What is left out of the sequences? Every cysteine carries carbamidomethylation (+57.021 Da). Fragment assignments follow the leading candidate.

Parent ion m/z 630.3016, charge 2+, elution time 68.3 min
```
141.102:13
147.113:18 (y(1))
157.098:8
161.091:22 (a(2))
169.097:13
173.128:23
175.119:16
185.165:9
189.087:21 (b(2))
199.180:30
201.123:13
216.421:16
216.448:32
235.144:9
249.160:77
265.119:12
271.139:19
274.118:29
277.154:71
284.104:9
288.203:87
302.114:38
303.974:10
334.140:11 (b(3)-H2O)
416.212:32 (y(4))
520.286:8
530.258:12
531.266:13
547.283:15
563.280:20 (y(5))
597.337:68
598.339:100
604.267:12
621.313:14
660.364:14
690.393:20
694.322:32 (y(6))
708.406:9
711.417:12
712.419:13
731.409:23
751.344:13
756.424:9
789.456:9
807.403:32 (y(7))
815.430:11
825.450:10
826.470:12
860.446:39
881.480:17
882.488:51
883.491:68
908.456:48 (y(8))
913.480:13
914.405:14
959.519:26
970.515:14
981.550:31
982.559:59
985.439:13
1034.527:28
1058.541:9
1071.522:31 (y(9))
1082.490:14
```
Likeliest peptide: TSYTIMFGPDK (very high, 99%)
Mods: none; Mass error: -1.4 ppm; Matched intensity: 17%; Bonds covered: 7 of 10; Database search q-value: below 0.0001; Order taken from the database: T1-S2, G8-D10

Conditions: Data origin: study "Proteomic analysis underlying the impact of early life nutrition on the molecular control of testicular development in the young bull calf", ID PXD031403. The sample was prepared from Bos taurus. Conditions of this sample: material: testes parenchyma. Peptides were generated by digestion with trypsin. Tandem mass spectra were obtained on Q Exactive by means of HCD fragmentation.